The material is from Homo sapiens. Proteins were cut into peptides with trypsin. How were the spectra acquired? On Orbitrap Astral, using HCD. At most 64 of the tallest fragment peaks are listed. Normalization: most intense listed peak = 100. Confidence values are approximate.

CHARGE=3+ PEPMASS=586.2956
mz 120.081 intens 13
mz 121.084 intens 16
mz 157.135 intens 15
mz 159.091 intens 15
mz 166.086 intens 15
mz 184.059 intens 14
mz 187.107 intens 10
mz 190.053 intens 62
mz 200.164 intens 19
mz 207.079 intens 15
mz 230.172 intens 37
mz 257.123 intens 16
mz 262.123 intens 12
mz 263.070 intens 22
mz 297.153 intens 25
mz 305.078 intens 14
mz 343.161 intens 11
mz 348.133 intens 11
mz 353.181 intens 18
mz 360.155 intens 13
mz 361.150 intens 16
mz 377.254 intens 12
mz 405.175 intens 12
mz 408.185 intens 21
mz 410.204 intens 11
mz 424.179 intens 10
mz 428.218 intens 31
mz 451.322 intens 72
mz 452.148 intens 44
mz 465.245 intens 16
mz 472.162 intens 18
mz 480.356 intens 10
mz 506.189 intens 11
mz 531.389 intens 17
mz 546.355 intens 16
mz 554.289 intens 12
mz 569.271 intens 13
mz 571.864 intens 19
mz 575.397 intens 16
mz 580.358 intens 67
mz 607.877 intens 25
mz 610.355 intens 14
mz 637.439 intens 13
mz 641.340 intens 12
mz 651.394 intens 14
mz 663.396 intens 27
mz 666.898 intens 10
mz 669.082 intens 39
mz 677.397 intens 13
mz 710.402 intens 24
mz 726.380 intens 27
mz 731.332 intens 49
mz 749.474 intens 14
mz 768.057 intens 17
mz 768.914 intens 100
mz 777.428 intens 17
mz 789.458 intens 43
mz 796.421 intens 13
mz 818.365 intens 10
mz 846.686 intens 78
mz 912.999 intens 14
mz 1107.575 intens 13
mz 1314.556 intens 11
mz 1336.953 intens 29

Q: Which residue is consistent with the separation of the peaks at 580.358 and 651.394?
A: The step is 71.036; alanine (A) has residue mass 71.037 and matches it.

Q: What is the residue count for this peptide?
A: Residues: 12.

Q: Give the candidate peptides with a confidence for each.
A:
* [Acetyl]-M[Oxidation]DFQQLADVAEK[TMTpro] - confident

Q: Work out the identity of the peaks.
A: y1 451.322, y2 580.358, y3 651.394, b1 190.053, b2 305.078, b3 452.148, immonium F 120.081

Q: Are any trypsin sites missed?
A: None were missed.

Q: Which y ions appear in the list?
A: y1, y2 and y3.

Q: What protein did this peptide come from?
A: Maturin (MTURN, Q8N3F0), residues 1 to 12.